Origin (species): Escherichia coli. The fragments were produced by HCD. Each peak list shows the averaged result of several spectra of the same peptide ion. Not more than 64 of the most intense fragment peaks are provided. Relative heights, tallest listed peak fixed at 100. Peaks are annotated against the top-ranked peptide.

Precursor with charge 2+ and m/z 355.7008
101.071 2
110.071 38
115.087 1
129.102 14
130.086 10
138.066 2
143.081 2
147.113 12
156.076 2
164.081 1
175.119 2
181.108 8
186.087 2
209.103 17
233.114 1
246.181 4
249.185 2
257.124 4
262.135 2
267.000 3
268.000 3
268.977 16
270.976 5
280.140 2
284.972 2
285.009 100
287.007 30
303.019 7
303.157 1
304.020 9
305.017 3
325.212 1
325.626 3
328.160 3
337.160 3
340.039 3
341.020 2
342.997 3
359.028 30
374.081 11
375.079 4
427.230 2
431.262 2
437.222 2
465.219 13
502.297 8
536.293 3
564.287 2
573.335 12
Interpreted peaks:
ion	m/z
y1 +K	147.113
y2 +V	246.181
y4 +GQ	431.262
y5 +A	502.297
y6 +A	573.335
b2 +HA	209.103
b3 +A	280.140
b4 +G	337.160
b5 +Q	465.219
b5^2	233.114
b6 +V	564.287
y1-H2O	129.102
y1-NH3	130.086
a2	181.108
a5	437.222
a6	536.293
internal AGQ	257.124
internal AAGQ	328.160
Imm-Q	101.071
Imm-H	110.071
Possible peptides:
1) HAAGQVK - very strong, 99%
Calculated monoisotopic mass: 709.3871 Da; Matched intensity: 38%; Residues whose order the peaks leave open: none